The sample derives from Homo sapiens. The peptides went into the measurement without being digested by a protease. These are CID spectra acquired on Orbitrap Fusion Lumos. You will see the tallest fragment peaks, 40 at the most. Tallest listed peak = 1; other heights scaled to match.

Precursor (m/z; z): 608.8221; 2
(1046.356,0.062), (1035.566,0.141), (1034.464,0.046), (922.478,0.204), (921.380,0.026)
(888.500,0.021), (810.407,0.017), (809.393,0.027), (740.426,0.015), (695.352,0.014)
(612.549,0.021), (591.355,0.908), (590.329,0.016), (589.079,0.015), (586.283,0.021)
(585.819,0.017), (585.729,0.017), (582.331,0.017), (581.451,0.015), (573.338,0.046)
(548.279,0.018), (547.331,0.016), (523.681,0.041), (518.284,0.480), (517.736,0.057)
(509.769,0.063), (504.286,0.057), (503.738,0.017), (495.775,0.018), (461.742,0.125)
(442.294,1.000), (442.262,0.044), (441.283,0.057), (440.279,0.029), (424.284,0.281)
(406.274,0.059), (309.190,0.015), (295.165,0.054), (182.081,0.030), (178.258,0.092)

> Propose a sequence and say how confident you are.
RYVEFNLLY
Assignment confidence: high, 99%

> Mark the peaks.
518.284 is b8²⁺; 922.478 is b7; 1035.566 is b8; 461.742 is b7²⁺; 509.769 is b8-NH3²⁺; 295.165 is y2; 182.081 is y1; 809.393 is b6; 548.279 is b4; 695.352 is b5

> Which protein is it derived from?
Oxygen-dependent coproporphyrinogen-III oxidase, mitochondrial (CPOX, P36551), residues 391 to 399.

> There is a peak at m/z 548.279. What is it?
Peak at m/z 548.279, assigned b4: the first 4 residues (RYVE), charge 1+.